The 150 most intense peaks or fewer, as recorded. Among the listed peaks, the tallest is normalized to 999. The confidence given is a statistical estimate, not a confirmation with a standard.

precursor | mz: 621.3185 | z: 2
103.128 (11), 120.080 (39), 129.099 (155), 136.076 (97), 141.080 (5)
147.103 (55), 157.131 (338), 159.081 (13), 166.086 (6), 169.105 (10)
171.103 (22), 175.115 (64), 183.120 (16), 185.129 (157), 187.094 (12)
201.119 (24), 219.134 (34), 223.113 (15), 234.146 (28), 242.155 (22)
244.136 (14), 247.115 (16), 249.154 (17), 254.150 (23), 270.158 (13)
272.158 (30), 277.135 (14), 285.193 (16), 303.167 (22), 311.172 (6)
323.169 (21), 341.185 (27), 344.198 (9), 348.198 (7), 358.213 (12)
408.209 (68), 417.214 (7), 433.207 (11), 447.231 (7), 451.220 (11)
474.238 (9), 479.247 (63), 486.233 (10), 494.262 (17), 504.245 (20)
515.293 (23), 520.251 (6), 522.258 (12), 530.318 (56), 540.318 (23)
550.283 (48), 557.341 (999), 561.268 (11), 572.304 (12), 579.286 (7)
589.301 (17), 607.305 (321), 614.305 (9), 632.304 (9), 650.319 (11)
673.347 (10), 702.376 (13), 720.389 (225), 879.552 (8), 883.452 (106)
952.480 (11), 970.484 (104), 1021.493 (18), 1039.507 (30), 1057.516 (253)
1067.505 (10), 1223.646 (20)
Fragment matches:
y2: 234.146
y4: 408.209
y5: 479.247
y6: 550.283
y7: 607.305
y8: 720.389
y9: 883.452
y10: 970.484
y11: 1057.516
b2: 185.129
b3: 272.158
b5: 522.258
y3-18: 303.167
y8-18: 702.376
y10-18: 952.480
y11-18: 1039.507
y11-18(2+): 520.251
b3-18: 254.150
b4-18: 341.185
b5-18: 504.245
a2: 157.131
a5: 494.262
int. LSSY: 451.220
imm Y: 136.076
Potential peptides:
1. ALSSYLGAASSSK (prob. 90%)
Formula: C53H88N14O20 | Mass error: -6.0 ppm | Bond coverage: 9 of 12 | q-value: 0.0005 | Precursor neutral mass: 1240.622 Da | Stretches of unproven order: A1-L2, S12-K13

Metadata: Enzyme used for proteolysis: trypsin.